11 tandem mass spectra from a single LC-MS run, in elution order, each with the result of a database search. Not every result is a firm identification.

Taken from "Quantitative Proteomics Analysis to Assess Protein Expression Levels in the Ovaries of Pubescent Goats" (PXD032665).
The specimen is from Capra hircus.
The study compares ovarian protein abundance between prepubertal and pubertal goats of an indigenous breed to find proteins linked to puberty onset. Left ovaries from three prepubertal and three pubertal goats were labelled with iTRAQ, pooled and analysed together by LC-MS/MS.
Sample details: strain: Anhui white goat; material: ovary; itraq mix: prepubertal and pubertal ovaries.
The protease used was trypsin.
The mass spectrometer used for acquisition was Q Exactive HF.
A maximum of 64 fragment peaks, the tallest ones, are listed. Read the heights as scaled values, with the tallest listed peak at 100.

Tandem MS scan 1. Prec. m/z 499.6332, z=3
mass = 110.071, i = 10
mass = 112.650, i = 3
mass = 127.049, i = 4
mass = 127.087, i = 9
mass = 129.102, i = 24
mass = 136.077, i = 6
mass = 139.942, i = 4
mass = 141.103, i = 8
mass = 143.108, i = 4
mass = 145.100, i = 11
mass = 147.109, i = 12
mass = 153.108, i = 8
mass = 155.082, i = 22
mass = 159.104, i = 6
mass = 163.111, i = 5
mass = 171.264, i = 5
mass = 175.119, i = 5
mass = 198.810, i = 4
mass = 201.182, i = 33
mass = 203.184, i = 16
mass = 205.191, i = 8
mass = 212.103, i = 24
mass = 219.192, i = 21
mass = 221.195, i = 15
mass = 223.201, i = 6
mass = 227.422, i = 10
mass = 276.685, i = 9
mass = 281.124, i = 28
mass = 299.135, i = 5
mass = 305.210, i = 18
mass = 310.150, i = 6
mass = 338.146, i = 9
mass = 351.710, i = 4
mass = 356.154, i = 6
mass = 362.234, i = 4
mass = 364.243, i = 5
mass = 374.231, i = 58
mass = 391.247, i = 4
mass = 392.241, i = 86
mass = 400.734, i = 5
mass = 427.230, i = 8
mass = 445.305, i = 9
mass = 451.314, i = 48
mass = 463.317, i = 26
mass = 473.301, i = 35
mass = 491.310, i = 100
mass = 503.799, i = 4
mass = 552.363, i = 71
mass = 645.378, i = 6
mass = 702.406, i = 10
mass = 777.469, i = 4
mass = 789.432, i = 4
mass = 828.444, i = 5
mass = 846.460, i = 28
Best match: (itraq8)-SVPGGSGVTK(itraq8)
Match confidence: 99%
Formula: C51[13C]14H113N17[15N]2O20
Bonds covered: 8 of 9
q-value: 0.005
Assignments: 127.087: internal-PG-CO, 155.082: internal-PG, 212.103: internal-PGG, 276.685: y2++, 299.135: internal-PGGS, 305.210: intact tag, 356.154: internal-PGGSG, 364.243: a1, 392.241: b1, 451.314: y1, 463.317: a2, 473.301: b2-H2O, 491.310: b2, 503.799: y8++, 552.363: y2, 645.378: b4, 702.406: b5, 777.469: y5-H2O, 789.432: b6, 828.444: b7-H2O, 846.460: b7

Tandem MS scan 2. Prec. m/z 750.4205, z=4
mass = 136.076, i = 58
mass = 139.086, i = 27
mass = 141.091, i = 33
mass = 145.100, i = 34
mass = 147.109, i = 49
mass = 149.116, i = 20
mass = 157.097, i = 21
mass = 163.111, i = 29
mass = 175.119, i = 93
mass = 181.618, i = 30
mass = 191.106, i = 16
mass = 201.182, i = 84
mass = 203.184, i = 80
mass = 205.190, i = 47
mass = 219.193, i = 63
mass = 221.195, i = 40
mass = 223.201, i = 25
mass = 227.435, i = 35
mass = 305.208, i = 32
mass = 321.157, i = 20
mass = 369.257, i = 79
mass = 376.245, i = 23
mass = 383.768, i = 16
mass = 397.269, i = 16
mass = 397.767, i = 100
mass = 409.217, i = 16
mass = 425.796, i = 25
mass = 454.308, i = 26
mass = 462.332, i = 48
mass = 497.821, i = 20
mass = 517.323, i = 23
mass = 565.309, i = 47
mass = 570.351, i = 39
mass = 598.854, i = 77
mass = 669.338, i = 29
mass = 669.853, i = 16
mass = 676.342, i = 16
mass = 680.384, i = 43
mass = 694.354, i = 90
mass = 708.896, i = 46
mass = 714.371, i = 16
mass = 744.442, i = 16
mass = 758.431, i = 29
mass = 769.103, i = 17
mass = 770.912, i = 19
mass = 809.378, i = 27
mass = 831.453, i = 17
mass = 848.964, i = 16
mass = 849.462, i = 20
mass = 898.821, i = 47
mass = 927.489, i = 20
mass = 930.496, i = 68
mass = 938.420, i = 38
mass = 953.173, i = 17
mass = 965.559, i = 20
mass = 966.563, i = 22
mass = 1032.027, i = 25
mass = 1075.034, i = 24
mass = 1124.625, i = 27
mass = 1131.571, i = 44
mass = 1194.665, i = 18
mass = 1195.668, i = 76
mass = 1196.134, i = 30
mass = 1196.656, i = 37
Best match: (itraq8)-K(itraq8)LSSD(cam)YGVLK(itraq8)EDEGVAYR
Match confidence: 35%
Not ruled out: (itraq8)-K(itraq8)LSSDYGVLK(itraq8)E(cam)DEGVAYR, 30%
The doubt is over which residue is modified.
Assignments under the best match: 136.076: Imm-Y, 175.119: y1, 305.208: intact tag, 321.157: y2-NH3, 369.257: b1++, 409.217: y3, 425.796: b2++, 565.309: y5, 598.854: b5++, 676.342: y6-H2O, 680.384: b6++, 694.354: y6, 708.896: b7++, 758.431: b8++, 769.103: b12+++, 809.378: y7, 938.420: y8, 1075.034: y16++, 1131.571: y17++

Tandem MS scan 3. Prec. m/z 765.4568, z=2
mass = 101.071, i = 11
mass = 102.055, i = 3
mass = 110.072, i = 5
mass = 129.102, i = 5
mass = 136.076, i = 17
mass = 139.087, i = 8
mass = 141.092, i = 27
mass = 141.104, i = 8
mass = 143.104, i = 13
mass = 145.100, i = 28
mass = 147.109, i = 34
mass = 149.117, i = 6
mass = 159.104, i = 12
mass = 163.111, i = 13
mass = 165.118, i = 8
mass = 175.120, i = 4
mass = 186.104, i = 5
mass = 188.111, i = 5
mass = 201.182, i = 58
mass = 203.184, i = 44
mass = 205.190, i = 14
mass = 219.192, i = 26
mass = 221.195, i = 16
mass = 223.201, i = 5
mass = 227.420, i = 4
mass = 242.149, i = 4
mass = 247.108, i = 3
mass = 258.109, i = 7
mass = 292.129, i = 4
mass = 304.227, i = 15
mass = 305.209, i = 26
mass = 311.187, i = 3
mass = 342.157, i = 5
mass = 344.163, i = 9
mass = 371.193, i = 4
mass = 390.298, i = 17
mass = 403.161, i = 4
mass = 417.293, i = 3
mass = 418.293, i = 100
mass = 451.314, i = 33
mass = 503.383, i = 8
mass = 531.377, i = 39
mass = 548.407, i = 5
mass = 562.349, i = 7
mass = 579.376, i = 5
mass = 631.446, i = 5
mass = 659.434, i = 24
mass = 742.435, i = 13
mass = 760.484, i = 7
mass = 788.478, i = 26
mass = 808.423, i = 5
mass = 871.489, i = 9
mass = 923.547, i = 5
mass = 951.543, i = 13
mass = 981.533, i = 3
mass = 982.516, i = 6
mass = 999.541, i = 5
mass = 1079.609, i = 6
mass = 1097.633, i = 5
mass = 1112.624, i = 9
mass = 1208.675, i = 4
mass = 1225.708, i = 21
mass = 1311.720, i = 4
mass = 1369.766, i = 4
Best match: (itraq8)-LLQQ(deam)YQK(itraq8)
Match confidence: 99%
Formula: C56[13C]14H116N16[15N]2O19
Bonds covered: 6 of 6
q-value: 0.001
Assignments: 101.071: Imm-Q, 136.076: Imm-Y, 242.149: internal-LQ, 258.109: internal-QQ(deam), 292.129: internal-YQ, 305.209: intact tag, 371.193: internal-LQQ(deam), 390.298: a1, 418.293: b1, 451.314: y1, 503.383: a2, 531.377: b2, 562.349: y2-NH3, 579.376: y2, 631.446: a3, 659.434: b3, 742.435: y3, 760.484: a4, 788.478: b4, 871.489: y4, 923.547: a5, 951.543: b5, 982.516: y5-NH3, 999.541: y5, 1079.609: b6, 1112.624: y6

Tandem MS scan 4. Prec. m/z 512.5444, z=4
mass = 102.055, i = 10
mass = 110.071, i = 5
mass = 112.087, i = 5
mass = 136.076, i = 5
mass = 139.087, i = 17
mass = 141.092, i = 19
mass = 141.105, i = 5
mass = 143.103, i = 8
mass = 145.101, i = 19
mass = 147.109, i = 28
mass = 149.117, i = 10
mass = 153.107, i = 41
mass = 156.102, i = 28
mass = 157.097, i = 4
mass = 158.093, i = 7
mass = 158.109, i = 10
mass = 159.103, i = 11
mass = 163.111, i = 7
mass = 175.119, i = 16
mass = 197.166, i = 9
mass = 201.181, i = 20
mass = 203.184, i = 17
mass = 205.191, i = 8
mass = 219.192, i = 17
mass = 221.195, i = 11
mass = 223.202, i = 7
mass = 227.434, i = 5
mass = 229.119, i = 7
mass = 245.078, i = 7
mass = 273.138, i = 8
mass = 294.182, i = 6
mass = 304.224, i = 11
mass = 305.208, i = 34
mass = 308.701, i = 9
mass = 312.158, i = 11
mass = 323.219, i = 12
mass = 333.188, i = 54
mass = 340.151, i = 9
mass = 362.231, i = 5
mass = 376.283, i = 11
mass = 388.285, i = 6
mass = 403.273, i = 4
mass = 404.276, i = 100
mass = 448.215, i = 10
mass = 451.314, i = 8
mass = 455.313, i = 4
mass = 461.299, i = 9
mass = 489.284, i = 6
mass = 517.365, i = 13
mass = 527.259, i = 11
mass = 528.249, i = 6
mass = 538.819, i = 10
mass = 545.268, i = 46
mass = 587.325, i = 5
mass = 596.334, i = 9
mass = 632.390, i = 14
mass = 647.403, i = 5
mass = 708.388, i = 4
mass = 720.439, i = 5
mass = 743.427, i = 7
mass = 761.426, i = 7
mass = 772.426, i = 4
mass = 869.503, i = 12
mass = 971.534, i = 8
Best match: (itraq8)-VIDE(-h2o)LDVK(itraq8)PDGTR
Match confidence: 60%
Not ruled out: (itraq8)-VIDELD(-h2o)VK(itraq8)PDGTR, 30%
The doubt is over which residue is modified.
Assignments under the best match: 112.087: Imm-R-NH3, 158.093: y1-NH3, 175.119: y1, 229.119: internal-ID, 273.138: y5++, 333.188: y3, 340.151: internal-IDE(-h2o), 376.283: a1, 404.276: b1, 448.215: y4, 489.284: y6++, 517.365: b2, 527.259: y5-H2O, 528.249: y5-NH3, 538.819: y7++, 545.268: y5, 587.325: y8-H2O++, 596.334: y8++, 632.390: b3, 647.403: internal-DVK(itraq8), 708.388: y10++, 743.427: b4, 971.534: b6

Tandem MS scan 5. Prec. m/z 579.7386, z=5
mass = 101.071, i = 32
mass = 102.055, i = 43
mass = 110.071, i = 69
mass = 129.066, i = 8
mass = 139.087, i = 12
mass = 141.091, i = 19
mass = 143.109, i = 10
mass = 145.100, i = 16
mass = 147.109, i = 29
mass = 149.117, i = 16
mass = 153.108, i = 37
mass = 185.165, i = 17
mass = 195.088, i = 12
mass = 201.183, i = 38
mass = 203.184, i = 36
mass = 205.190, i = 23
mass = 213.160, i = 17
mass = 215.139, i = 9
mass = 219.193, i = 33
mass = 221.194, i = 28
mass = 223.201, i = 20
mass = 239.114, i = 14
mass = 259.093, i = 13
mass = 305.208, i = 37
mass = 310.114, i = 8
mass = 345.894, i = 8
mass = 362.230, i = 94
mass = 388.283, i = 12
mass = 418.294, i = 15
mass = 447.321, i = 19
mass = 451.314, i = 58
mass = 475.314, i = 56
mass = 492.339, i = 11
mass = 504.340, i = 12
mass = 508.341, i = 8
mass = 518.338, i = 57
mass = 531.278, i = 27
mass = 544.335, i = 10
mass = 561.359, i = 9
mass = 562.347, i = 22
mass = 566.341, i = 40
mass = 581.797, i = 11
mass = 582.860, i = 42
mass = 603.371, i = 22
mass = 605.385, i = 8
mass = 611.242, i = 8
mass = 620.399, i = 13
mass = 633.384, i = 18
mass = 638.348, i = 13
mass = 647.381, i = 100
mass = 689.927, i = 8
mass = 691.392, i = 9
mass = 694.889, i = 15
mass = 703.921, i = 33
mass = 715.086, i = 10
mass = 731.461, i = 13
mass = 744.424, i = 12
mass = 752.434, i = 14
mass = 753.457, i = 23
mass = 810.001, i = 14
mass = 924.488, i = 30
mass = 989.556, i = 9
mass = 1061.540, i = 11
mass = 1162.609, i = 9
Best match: (itraq8)-GLQK(itraq8)EEIVLLTHGDSVDK(itraq8) picked at isotope +1
Match confidence: 99%
Formula: C107[13C]21H217N32[15N]3O39
Bonds covered: 15 of 17
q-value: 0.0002
Assignments: 101.071: Imm-Q, 102.055: Imm-E, 110.071: Imm-H, 185.165: internal-IV-CO, 195.088: internal-HG, 213.160: internal-IV, 215.139: internal-LT, 239.114: internal-TH, 305.208: intact tag, 310.114: internal-HGD, 362.230: b1, 447.321: a2, 451.314: y1, 475.314: b2, 518.338: b4++, 531.278: y7++, 544.335: internal-K(itraq8)E-H2O, 561.359: internal-QK(itraq8), 562.347: internal-K(itraq8)E, 566.341: y2, 581.797: y8++, 582.860: b5++, 603.371: b3, 638.348: y9++, 647.381: b6++, 691.392: internal-K(itraq8)EE, 694.889: y10++, 703.921: b7++, 744.424: y11++, 752.434: y4, 753.457: b8++, 810.001: b9++, 924.488: y6, 1061.540: y7, 1162.609: y8

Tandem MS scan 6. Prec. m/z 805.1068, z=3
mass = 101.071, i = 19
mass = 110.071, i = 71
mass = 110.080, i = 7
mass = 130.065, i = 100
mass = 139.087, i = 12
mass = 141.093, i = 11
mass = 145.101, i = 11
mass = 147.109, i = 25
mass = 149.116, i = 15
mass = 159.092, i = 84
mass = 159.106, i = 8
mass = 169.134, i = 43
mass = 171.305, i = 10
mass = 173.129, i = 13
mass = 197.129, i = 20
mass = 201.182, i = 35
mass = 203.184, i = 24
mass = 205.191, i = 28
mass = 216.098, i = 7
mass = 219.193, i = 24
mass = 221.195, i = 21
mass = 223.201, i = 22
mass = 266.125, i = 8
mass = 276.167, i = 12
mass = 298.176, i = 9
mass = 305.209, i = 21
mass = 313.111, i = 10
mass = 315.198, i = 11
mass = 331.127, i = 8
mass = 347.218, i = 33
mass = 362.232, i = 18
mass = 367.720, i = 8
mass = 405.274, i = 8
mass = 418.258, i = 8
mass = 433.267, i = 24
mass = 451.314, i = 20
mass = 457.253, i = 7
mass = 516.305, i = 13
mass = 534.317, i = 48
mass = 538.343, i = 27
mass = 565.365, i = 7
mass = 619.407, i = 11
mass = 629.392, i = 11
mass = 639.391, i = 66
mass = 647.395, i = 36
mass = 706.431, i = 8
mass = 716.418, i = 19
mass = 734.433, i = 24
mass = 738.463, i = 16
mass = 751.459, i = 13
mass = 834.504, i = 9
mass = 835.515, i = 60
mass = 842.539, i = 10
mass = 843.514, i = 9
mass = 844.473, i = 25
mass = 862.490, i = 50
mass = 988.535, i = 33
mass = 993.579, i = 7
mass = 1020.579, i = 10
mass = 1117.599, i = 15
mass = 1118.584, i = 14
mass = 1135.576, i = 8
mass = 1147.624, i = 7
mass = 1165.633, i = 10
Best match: (itraq8)-GATLSQWSLGN(deam)GTPVTSK(itraq8)
Match confidence: 90%
Formula: C92[13C]14H173N27[15N]2O34
Bonds covered: 14 of 17
Assignments: 101.071: Imm-Q, 159.092: Imm-W, 169.134: internal-PV-CO, 197.129: internal-PV, 216.098: internal-SQ, 298.176: internal-TPV, 305.209: intact tag, 362.232: b1, 405.274: a2, 418.258: y5++, 433.267: b2, 451.314: y1, 516.305: b3-H2O, 534.317: b3, 538.343: y2, 619.407: a4, 629.392: b4-H2O, 639.391: y3, 647.395: b4, 706.431: a5, 716.418: b5-H2O, 734.433: b5, 738.463: y4, 835.515: y5, 844.473: b6-H2O, 862.490: b6, 993.579: y7, 1117.599: b8-H2O, 1118.584: b8-NH3, 1135.576: b8, 1147.624: y9-H2O, 1165.633: y9

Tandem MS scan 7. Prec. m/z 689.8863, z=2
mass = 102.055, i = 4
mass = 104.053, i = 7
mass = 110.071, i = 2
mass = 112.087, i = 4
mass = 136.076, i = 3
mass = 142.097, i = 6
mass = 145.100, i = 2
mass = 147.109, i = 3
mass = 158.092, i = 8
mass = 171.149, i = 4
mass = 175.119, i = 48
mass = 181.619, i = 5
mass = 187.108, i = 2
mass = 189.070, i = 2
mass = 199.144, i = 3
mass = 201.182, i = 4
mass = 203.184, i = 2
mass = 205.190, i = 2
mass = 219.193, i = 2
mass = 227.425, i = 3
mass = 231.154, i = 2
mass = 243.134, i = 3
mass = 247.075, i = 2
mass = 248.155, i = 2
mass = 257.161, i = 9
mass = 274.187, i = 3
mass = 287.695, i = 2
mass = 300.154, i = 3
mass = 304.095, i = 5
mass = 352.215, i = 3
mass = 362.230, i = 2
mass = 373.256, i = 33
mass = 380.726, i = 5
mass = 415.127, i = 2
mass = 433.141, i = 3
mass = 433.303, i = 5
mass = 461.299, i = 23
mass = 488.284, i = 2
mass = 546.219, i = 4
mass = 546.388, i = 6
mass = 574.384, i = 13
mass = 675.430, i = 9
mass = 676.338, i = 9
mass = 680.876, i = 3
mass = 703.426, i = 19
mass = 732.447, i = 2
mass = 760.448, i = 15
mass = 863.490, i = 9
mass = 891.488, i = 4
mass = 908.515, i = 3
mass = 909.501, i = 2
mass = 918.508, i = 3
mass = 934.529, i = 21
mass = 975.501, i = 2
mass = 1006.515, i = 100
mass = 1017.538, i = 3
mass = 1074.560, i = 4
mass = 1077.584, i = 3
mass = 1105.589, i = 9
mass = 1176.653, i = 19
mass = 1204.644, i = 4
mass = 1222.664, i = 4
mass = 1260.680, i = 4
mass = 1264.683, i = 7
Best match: no confident match

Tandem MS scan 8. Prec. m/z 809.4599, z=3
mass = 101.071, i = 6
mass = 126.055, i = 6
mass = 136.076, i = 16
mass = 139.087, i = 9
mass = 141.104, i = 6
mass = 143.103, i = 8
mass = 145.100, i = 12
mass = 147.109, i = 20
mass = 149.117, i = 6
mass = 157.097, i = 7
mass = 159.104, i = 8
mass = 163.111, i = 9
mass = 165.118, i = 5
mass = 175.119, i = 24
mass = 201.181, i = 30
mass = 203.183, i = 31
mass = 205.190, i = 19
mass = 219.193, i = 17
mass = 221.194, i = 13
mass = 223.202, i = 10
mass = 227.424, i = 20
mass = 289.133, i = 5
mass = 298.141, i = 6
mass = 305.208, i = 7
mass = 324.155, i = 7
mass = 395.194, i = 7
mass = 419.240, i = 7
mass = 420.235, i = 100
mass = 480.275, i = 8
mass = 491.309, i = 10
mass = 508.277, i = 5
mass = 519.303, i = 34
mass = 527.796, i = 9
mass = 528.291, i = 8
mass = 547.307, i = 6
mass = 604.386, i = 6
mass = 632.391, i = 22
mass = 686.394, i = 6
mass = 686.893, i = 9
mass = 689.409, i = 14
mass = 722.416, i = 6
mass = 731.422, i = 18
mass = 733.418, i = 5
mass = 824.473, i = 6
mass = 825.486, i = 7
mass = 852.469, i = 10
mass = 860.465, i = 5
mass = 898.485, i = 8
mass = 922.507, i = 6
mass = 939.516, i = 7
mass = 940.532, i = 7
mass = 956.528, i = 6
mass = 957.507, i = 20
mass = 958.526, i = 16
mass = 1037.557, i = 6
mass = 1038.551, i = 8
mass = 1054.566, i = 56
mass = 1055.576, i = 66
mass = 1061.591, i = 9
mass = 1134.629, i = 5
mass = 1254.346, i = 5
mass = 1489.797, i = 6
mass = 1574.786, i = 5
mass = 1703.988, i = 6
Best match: (itraq8)-DVLGYSK(itraq8)PPEALQLMR picked at isotope +1
Match confidence: 99%
Formula: C95[13C]14H181N27[15N]2O30S
Bonds covered: 13 of 15
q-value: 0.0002
Assignments: 101.071: Imm-Q, 136.076: Imm-Y, 175.119: y1, 289.133: y2-NH3, 298.141: internal-PEA, 324.155: internal-PPE, 419.240: y3, 420.235: b1, 491.309: a2, 508.277: internal-PPEAL, 519.303: b2, 527.796: y9++, 547.307: y4, 604.386: a3, 632.391: b3, 689.409: b4, 731.422: y6, 852.469: b5, 860.465: y7, 939.516: b6, 957.507: y8, 1037.557: y9-NH3, 1054.566: y9, 1055.576: y9 iso1

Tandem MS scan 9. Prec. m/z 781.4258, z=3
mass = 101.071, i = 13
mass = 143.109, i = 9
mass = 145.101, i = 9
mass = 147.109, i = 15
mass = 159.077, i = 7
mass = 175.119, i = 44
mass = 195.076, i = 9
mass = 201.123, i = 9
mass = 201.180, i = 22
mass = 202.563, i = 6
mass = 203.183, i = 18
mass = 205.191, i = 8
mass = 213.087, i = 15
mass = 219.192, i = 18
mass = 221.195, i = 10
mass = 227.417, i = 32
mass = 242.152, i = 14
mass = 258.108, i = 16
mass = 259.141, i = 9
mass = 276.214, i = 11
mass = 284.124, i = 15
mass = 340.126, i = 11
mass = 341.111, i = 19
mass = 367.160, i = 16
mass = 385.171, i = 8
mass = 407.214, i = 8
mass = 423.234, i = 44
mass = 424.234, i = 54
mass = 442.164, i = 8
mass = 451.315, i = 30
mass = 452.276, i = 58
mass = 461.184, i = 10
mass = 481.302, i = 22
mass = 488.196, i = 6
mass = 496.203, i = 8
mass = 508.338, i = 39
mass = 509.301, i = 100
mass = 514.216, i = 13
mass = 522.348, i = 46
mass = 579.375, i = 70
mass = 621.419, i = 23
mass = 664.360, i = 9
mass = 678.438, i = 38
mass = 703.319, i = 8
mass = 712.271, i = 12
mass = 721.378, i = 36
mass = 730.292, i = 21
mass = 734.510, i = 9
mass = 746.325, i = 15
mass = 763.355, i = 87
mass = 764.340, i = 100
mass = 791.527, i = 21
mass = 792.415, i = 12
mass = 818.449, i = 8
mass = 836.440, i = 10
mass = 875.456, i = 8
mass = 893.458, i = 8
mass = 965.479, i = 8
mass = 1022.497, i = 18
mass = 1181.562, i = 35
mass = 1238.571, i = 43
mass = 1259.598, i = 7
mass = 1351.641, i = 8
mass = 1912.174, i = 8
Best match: (itraq8)-FPD(cam)ATETDLQELVAK(itraq8)
Match confidence: 70%
Assignments: 101.071: Imm-Q, 451.315: y1, 452.276: b1, 522.348: y2, 621.419: y3, 721.378: b3, 734.510: y4, 792.415: b4, 875.456: b5-H2O, 893.458: b5, 1022.497: b6, 1238.571: b8, 1351.641: b9

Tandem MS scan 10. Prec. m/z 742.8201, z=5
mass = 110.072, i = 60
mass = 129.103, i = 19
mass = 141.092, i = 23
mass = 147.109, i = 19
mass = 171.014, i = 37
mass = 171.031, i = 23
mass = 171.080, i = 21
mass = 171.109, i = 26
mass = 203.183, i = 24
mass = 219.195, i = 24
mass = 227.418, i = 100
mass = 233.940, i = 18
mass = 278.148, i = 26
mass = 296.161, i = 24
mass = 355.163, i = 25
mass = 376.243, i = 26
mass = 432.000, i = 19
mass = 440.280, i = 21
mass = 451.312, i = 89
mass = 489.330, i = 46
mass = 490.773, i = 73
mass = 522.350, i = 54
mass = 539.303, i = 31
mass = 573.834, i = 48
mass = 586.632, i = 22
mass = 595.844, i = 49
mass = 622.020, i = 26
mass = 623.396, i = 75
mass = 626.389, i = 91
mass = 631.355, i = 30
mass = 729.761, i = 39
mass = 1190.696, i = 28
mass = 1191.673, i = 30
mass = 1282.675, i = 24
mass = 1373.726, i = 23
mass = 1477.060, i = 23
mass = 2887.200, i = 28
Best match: (itraq8)-ALHPQEPLPPIQQHILSMLDPPTEVTAK(itraq8) picked at isotope +1
Match confidence: 80%
Assignments: 110.072: Imm-H, 278.148: internal-PPT-H2O, 296.161: internal-PPT, 376.243: b1, 451.312: y1, 489.330: b2, 490.773: b6++, 522.350: y2, 539.303: b7++, 573.834: y8++, 595.844: b8++, 623.396: y3, 626.389: b3, 631.355: y9++, 1190.696: b8

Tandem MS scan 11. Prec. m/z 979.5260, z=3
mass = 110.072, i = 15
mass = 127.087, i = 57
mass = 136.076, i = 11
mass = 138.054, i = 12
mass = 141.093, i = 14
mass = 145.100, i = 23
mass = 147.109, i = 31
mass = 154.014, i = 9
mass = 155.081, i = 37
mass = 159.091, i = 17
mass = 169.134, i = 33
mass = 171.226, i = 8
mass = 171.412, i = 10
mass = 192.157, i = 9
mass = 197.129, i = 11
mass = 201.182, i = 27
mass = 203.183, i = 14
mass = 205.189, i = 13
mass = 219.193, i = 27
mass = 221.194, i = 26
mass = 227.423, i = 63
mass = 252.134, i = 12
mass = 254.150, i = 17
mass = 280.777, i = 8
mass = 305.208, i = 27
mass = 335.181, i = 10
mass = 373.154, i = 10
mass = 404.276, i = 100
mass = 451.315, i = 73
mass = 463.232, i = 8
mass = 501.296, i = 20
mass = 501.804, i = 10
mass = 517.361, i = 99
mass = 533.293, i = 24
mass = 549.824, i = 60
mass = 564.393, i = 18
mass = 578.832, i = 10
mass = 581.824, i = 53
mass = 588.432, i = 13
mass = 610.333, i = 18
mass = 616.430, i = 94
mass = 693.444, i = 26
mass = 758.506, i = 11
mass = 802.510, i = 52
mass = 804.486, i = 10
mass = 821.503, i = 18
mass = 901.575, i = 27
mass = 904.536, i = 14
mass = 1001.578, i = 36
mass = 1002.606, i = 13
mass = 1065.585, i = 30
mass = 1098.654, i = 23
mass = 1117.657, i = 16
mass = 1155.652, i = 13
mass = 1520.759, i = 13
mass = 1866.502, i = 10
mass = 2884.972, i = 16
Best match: (itraq8)-VLVWVTDGGSSDPVGPPM(ox)QELK(itraq8) picked at isotope +1
Match confidence: 55%
Not ruled out: (itraq8)-VLVWVTDGGSSDPVGPP(ox)MQELK(itraq8) picked at isotope +1, 45%
The doubt is over which residue is modified.
Assignments under the best match: 127.087: internal-GP-CO, 155.081: internal-GP, 159.091: Imm-W, 169.134: internal-PV-CO, 197.129: internal-PV, 252.134: internal-GPP, 254.150: internal-PVG, 373.154: internal-PM(ox)Q, 404.276: b1, 451.315: y1, 501.296: y6-CH4SO++, 517.361: b2, 533.293: y6++, 549.824: y7-CH4SO++, 564.393: y2, 581.824: y7++, 588.432: a3, 610.333: y8++, 616.430: b3, 693.444: y3, 802.510: b4, 804.486: y4-NH3, 821.503: y4, 901.575: b5, 904.536: y5-CH4SO, 1002.606: b6, 1065.585: y6, 1117.657: b7, 1155.652: y8-CH4SO, 1520.759: b12